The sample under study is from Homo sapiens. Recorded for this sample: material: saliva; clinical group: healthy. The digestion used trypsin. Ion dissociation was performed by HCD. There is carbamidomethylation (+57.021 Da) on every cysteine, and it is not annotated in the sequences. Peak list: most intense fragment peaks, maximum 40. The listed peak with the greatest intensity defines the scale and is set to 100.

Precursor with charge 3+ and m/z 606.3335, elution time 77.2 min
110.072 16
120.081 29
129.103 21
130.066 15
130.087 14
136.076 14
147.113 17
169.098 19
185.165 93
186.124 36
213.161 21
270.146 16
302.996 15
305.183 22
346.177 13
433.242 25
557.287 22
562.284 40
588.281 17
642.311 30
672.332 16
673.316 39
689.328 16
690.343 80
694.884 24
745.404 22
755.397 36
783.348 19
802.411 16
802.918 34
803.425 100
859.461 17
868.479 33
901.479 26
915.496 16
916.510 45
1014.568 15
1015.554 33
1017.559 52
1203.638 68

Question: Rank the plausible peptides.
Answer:
  [+43.0058]-VLETKWTLLQEQGTK (90%)
  VLETK[+43.0058]WTLLQEQGTK (10%)

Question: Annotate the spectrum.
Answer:
y1+: 147.11
y3+: 305.18
y4+: 433.24
y5+: 562.28
y6+: 690.34
y7+: 803.43
y8+: 916.51
y9+: 1017.56
y10+: 1203.64
b7+: 901.48
b8+: 1014.57
y1-H2O+: 129.10
y1-NH3+: 130.09
y6-H2O+: 672.33
y6-NH3+: 673.32

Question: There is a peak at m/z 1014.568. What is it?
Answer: m/z 1014.568 is labelled b8+, which refers to the first 8 residues (VLETKWTL), charge 1+.

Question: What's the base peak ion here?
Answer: The ion y7+ accounts for m/z 803.425: the last 7 residues (LQEQGTK), charge 1+.

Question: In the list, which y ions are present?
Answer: y1, y3, y4, y5, y6, y7, y8, y9 and y10.